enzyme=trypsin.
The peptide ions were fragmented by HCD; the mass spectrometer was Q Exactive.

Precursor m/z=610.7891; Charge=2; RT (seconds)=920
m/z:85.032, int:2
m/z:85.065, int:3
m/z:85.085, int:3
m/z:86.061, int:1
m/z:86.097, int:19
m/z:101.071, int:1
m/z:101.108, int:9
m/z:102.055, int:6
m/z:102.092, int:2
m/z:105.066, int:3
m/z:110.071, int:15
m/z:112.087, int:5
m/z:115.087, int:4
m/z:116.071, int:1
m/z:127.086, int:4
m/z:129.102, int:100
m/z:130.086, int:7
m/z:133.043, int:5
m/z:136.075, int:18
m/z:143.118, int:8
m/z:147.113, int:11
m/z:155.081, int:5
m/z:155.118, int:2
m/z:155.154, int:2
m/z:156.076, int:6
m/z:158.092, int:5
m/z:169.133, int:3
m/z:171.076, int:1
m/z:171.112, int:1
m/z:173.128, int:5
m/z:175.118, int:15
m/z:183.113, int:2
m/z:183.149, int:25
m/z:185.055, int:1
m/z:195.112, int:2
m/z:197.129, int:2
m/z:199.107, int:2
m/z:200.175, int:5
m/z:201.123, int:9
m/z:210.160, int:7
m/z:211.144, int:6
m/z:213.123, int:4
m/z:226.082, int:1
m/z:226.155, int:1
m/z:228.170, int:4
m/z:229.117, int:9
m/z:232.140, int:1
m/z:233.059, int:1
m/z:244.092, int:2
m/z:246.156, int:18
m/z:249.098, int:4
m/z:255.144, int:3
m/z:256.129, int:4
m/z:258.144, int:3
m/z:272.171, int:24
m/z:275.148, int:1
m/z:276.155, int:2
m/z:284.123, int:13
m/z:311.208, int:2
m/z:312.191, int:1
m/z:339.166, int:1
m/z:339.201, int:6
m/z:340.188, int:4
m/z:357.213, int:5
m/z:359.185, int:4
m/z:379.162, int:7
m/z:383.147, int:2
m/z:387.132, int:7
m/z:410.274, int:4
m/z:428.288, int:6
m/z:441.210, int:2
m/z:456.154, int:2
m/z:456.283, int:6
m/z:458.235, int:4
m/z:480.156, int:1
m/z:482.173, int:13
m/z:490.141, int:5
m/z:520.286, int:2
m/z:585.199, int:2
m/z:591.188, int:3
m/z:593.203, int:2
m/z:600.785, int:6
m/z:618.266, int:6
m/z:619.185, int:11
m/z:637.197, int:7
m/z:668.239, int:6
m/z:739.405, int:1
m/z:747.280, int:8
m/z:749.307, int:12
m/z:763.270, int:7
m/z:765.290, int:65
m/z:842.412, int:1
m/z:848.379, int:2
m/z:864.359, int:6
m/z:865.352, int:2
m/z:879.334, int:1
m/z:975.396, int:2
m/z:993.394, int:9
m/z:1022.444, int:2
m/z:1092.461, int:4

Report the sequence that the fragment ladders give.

Precursor (2+) at m/z 610.7891: neutral mass 1219.564 Da.

y fragments, read from the C-terminus, starting with one water and one proton (19.018):
y1 147.113: +128.095 = K
y2 276.155: +129.042 = E
y3 379.162: +103.007 = C
y4 482.173: +103.011 = C
y? 668.239: +186.066 = a gap that could be W, or A + D, or E + G
y? 765.290: +97.051 = P
y? 864.359: +99.069 = V
y? 993.394: +129.035 = E
y? 1092.461: +99.067 = V
Intact peptide (MH+) less the final y ion: 128.11 = K

b ladder from the N-terminus, baseline proton = 1.007:
b2 228.170: +227.163 = a gap that could be K + V
b3 357.213: +129.043 = E
b4 456.283: +99.070 = V
b? 739.405: +283.122 = a gap that could be P + W
b? 842.412: +103.007 = C
Delta mass, final b ion to full peptide (MH+ minus water): 360.15 = a gap of unknown composition

Sequence with mass gaps: KVEVP<186.066>CCEK.

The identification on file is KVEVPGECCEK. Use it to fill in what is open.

The gap of 186.066 is GE, calculated 186.064.
Peptide mass: 1219.558 Da (calculated).

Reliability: secure
Marked peaks:
| m/z | ion |
|---|---|
| 129.10 | y1-H2O |
| 765.29 | y7 |
| 284.12 | internal-PGE |
| 482.17 | y4 |
| 147.11 | y1 |
| 619.19 | internal-PGECCE |
| 101.11 | a1 |
| 993.39 | y9 |
| 747.28 | y7-H2O |
| 130.09 | y1-NH3 |
| 210.16 | b2-H2O |
| 387.13 | internal-PGEC |
| 379.16 | y3 |
| 456.28 | b4 |
| 102.06 | E immonium |
| 211.14 | b2-NH3 |
| 864.36 | y8 |
| 668.24 | y6 |
| 339.20 | b3-H2O |
| 428.29 | a4 |
| 490.14 | internal-PGECC |
| 357.21 | b3 |
| 200.18 | a2 |
| 340.19 | b3-NH3 |
| 1092.46 | y10 |
| 228.17 | b2 |
| 258.14 | y2-H2O |
| 975.40 | y9-H2O |
| 593.20 | y5-H2O |
| 383.15 | y7++ |
| 276.16 | y2 |
| 842.41 | b8 |
| 739.41 | b7 |